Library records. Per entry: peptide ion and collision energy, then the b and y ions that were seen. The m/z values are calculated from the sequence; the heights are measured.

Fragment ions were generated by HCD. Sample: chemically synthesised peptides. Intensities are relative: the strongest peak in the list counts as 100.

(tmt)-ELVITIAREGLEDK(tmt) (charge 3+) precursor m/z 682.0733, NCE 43
> 359.213: 92 b1+
> 376.276: 100 y1+
> 472.297: 69 b2+
> 491.303: 29 y2+
> 538.301: 3 y7++
> 563.363: 10 b8++
> 571.365: 81 b3+
> 573.819: 4 y8++
> 620.345: 24 y3+
> 627.885: 2 b9++
> 630.361: 6 y9++
> 680.885: 7 y10++
> 684.449: 43 b4+
> 712.937: 3 b11++
> 733.429: 9 y4+
> 737.427: 11 y11++
> 777.459: 7 b12++
> 785.497: 36 b5+
> 786.962: 11 y12++
> 790.451: 23 y5+
> 834.972: 22 b13++
> 843.504: 16 y13++
> 898.581: 6 b6+
> 919.493: 13 y6+
> 969.618: 6 b7+
> 1146.632: 2 y8+
> 1473.847: 1 y11+

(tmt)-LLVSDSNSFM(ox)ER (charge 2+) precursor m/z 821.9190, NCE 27
> 175.119: 40 y1+
> 304.162: 5 y2+
> 343.254: 90 b1+
> 456.338: 76 b2+
> 555.407: 62 b3+
> 598.265: 3 y4+
> 642.439: 14 b4+
> 685.297: 4 y5+
> 757.466: 100 b5+
> 844.498: 5 b6+
> 886.372: 64 y7+
> 958.541: 9 b7+
> 1001.399: 8 y8+
> 1045.573: 9 b8+
> 1088.431: 27 y9+
> 1187.500: 18 y10+
> 1192.641: 7 b9+
> 1300.584: 19 y11+
> 1339.677: 3 b10+
> 1468.719: 8 b11+

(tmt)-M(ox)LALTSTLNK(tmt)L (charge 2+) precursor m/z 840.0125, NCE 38
> 377.206: 87 b1+
> 489.360: 64 y2+
> 490.290: 37 b2+
> 561.327: 51 b3+
> 603.403: 91 y3+
> 674.411: 28 b4+
> 716.487: 53 y4+
> 774.465: 21 b10++
> 775.459: 14 b5+
> 817.534: 51 y5+
> 862.491: 7 b6+
> 904.567: 91 y6+
> 963.538: 7 b7+
> 1005.614: 100 y7+
> 1076.622: 6 b8+
> 1118.698: 61 y8+
> 1189.735: 58 y9+
> 1302.819: 35 y10+

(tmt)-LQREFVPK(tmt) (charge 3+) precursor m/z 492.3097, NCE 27
> 237.168: 35 y2++
> 286.702: 2 y3++
> 314.211: 23 b3++
> 343.254: 6 b1+
> 376.276: 10 y1+
> 378.732: 15 b4++
> 452.266: 17 b5++
> 471.313: 4 b2+
> 473.328: 100 y2+
> 501.800: 34 b6++
> 502.808: 9 y6++
> 566.837: 4 y7++
> 572.397: 6 y3+
> 719.465: 3 y4+
> 848.508: 3 y5+
> 1002.593: 4 b6+

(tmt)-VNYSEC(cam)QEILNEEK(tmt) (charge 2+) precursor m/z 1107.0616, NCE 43
> 329.239: 89 b1+
> 376.276: 67 y1+
> 443.282: 100 b2+
> 505.318: 38 y2+
> 606.345: 44 b3+
> 616.340: 9 y8++
> 634.361: 19 y3+
> 693.377: 36 b4+
> 748.404: 28 y4+
> 804.393: 4 y11++
> 822.419: 34 b5+
> 861.488: 21 y5+
> 974.572: 9 y6+
> 982.450: 18 b6+
> 1103.615: 4 y7+
> 1110.509: 19 b7+
> 1239.551: 34 b8+

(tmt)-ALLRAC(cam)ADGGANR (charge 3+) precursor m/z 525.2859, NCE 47
> 145.085: 3 y2++
> 175.119: 69 y1+
> 289.162: 6 y2+
> 301.207: 52 b1+
> 342.242: 10 b4++
> 360.199: 3 y3+
> 377.760: 3 b5++
> 414.291: 79 b2+
> 417.220: 8 y4+
> 457.776: 7 b6++
> 474.242: 100 y5+
> 493.294: 4 b7++
> 527.375: 31 b3+
> 550.808: 31 b8++
> 579.319: 12 b9++
> 589.269: 19 y6+
> 607.829: 17 b10++
> 637.325: 2 y12++
> 660.306: 15 y7+
> 700.369: 2 b12++
> 820.337: 10 y8+
> 891.374: 10 y9+

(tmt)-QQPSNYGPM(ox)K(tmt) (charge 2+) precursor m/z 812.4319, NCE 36
> 358.229: 72 b1+
> 376.276: 20 y1+
> 486.287: 100 b2+
> 583.340: 3 b3+
> 620.364: 8 y3+
> 670.372: 5 b4+
> 677.385: 14 y4+
> 784.415: 20 b5+
> 840.449: 5 y5+
> 947.478: 15 b6+
> 954.492: 3 y6+
> 1004.500: 12 b7+
> 1041.524: 1 y7+
> 1138.576: 13 y8+
> 1266.635: 1 y9+

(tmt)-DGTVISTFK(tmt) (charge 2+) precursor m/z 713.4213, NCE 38
> 345.197: 95 b1+
> 376.276: 97 y1+
> 402.219: 31 b2+
> 503.266: 95 b3+
> 523.344: 45 y2+
> 602.335: 100 b4+
> 624.392: 30 y3+
> 711.424: 76 y4+
> 715.419: 57 b5+
> 802.451: 24 b6+
> 824.508: 40 y5+
> 903.498: 13 b7+
> 923.576: 15 y6+
> 1024.624: 5 y7+
> 1050.567: 8 b8+
> 1081.646: 24 y8+

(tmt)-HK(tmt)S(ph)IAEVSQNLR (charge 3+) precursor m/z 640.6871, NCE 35
> 175.119: 100 y1+
> 288.203: 18 y2+
> 362.747: 54 b2++
> 367.229: 30 b1+
> 402.246: 4 y3+
> 502.788: 4 b4++
> 530.305: 8 y4+
> 538.307: 12 b5++
> 602.828: 19 b6++
> 617.337: 27 y5+
> 652.362: 11 b7++
> 716.405: 30 y6+
> 816.929: 5 b10++
> 845.448: 18 y7+
> 873.471: 7 b11++
> 916.485: 36 y8+
> 1029.569: 20 y9+

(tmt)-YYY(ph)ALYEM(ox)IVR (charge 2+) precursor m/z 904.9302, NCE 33
> 175.119: 81 y1+
> 274.187: 22 y2+
> 387.271: 16 y3+
> 393.234: 100 b1+
> 534.307: 17 y4+
> 556.297: 30 b2+
> 663.349: 5 y5+
> 799.327: 24 b3+
> 826.413: 15 y6+
> 870.364: 40 b4+
> 983.448: 76 b5+
> 1010.534: 6 y8+
> 1146.511: 35 b6+
> 1253.564: 7 y9+
> 1275.554: 42 b7+
> 1416.627: 15 y10+
> 1422.589: 8 b8+
> 1535.673: 6 b9+
> 1634.741: 7 b10+